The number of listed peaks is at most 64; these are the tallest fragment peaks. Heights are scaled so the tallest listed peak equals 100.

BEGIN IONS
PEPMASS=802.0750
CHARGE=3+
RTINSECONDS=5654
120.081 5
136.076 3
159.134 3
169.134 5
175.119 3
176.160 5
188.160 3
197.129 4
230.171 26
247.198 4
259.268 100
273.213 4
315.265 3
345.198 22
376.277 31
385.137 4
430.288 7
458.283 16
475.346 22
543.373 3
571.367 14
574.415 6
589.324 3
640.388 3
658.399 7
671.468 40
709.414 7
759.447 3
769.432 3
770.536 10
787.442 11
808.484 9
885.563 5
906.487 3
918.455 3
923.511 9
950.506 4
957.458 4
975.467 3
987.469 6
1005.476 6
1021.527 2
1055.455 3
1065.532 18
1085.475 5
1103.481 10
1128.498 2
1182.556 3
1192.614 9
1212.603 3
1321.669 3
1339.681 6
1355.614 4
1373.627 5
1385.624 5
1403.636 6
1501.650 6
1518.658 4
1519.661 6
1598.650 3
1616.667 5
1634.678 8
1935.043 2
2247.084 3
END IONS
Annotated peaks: {"y1 +K(+229.16)": 376.277, "y2 +V": 475.346, "y3 +V": 574.415, "y4 +P": 671.468, "y5 +V": 770.536, "y6 +D": 885.563, "y9 +PGD(+37.96)": 1192.614, "y10 +F": 1339.681, "b1 +(+229.16)-D": 345.198, "b2 +L": 458.283, "b3 +L": 571.367, "b4 +S": 658.399, "b5 +E": 787.442, "b6 +Y": 950.506, "b7 +D": 1065.532, "b8 +F": 1212.603, "b11 +PGD(+37.96)": 1519.661, "b12 +D": 1634.678, "y7-NH3": 1021.527, "y10-H2O": 1321.669, "b4-H2O": 640.388, "b5-H2O": 769.432, "b11-H2O": 1501.650, "b12-H2O": 1616.667, "a2": 430.288, "a3": 543.373, "a5": 759.447, "internal-VP-CO": 169.134, "internal-VP": 197.129, "Imm-F": 120.081, "Imm-Y": 136.076, "tag ion": 230.171}
Possible identities:
  (+229.16)-DLLSEYDFPGDDVPVVK(+229.16) with a potassium ion in place of a proton (+37.956 Da); the site is not settled [90%]
Protein: Elongation factor Tu (tuf, P33166)
Residues: 157-173
Species: Bacillus subtilis

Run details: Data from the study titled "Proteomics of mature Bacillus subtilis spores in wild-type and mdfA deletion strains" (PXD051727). This one is from Bacillus subtilis PY79. Sample details: strain: PY79; material: mature spores; extract: high pH reversed-phase peptide fraction; fraction: 3. The digestion used trypsin. MS instrument: Orbitrap Fusion.